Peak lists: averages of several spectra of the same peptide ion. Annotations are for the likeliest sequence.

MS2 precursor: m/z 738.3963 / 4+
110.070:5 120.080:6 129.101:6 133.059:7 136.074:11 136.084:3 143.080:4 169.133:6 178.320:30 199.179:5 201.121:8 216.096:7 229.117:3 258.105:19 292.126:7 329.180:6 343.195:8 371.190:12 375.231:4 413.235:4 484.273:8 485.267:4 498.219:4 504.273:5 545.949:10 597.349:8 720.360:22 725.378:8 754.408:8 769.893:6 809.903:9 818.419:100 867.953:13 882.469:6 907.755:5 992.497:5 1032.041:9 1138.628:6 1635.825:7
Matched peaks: 110.07 -> imm H | 136.07 -> imm Y | 143.08 -> b(2) | 201.12 -> LS internal | 216.10 -> TN internal | 229.12 -> DI internal | 258.11 -> b(3) | 292.13 -> YQ internal | 329.18 -> TNL internal | 343.20 -> a(4) | 371.19 -> b(4) | 375.23 -> y(3) | 413.24 -> ADIL internal | 484.27 -> b(5) | 498.22 -> PVGED internal | 504.27 -> y(4) | 545.95 -> y(14)+++ | 597.35 -> b(6) | 720.36 -> y(12)++ | 754.41 -> y(6) | 769.89 -> y(13)++ | 809.90 -> y(14)-NH3++ | 818.42 -> y(14)++ | 867.95 -> y(15)++ | 882.47 -> y(7) | 1032.04 -> y(18)++ | 1138.63 -> y(9) | 1635.83 -> y(14)
What it could be:
1) AADILLYQTNLVPVGEDQKQHLELSR - 0.99
Mods: none | Formula: C130H212N36O42 | Calculated mass: 2949.5560 Da | Cleavages seen: 15 of 25 | Order taken from the database: Y7-Q8, T9-L11, G15-D17, Q18-K19, H21-L22, L24-R26

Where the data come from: The biological material was derived from Escherichia coli. Fragmentation used: HCD.